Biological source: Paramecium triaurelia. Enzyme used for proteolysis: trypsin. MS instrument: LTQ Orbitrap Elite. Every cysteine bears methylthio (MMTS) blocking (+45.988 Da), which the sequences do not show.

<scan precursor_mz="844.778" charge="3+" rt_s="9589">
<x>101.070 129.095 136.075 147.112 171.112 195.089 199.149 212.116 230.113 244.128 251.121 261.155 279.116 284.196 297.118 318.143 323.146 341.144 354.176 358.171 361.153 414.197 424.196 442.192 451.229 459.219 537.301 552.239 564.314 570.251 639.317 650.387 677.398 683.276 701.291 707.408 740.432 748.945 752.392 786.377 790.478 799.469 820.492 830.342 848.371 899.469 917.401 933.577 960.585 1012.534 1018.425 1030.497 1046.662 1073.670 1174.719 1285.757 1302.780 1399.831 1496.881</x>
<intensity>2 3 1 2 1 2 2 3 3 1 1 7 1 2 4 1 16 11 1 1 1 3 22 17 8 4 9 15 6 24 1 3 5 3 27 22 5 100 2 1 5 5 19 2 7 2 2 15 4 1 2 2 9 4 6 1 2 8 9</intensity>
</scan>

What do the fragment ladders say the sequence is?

Precursor m/z 844.778, charge 3+, neutral mass 2531.312 Da.

Reading from the C-terminal end, the y series starts at water plus a proton (19.018):
y1 147.112: +128.094 = K
y2 261.155: +114.043 = N
y4 537.301: +276.146 = a mass that would fit L/I + Y
y5 650.387: +113.086 = L/I
y6 707.408: +57.021 = G
y7 820.492: +113.084 = L/I
y8 933.577: +113.085 = L/I
y9 1046.662: +113.085 = L/I
y10 1174.719: +128.057 = Q
y11 1302.780: +128.061 = Q
y12 1399.831: +97.051 = P
y13 1496.881: +97.050 = P
Mass difference, last y ion to MH+: 1035.44 = a gap (residues unknown)

b series, N-terminal end first, starting from the mass of a proton (1.007):
b 341.144: +340.137 = a gap (residues unknown)
b 442.192: +101.048 = T
b 570.251: +128.059 = Q
b 701.291: +131.040 = M

Across the two ladders, b 701.291 to the complement of y 1496.881: 335.15 = a gap (residues unknown)

From these steps alone: [gap 340.137]TQM[gap 335.15]PPQQLLLGL[gap 276.146]NK. L = Leu or Ile.

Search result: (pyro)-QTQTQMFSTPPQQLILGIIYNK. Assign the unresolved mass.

Gap 340.137 -> (pyro)-QTQ (340.138)
Gap 335.15 -> FST (335.148)
Gap 276.146 -> IY (276.147)
The whole peptide comes to 2531.309 Da, against 2531.312 measured.

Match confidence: very high
Matched peaks: y1 = 147.112, y2 = 261.155, y4 = 537.301, y5 = 650.387, y6 = 707.408, y7 = 820.492, y8 = 933.577, y9 = 1046.662, y10 = 1174.719, y11 = 1302.780, y12 = 1399.831, y13 = 1496.881, y13++ = 748.945, y14++ = 799.469, b3 = 341.144, b4 = 442.192, b5 = 570.251, b6 = 701.291, y2-NH3 = 244.128, y11-NH3 = 1285.757, y13-NH3++ = 740.432, b5-H2O = 552.239, b6-H2O = 683.276, b7-H2O = 830.342, b9-H2O = 1018.425, a4 = 414.197, internal LG = 171.112, internal TQ = 230.113, internal MF-CO = 251.121, internal MF = 279.116, internal ILG = 284.196, internal PQQ = 354.176, internal QTQ = 358.171, internal TQM = 361.153, internal PPQQ = 451.229, internal TQTQ = 459.219, internal PPQQL = 564.314, internal PPQQLI = 677.398, imm. Q = 101.070, imm. Y = 136.075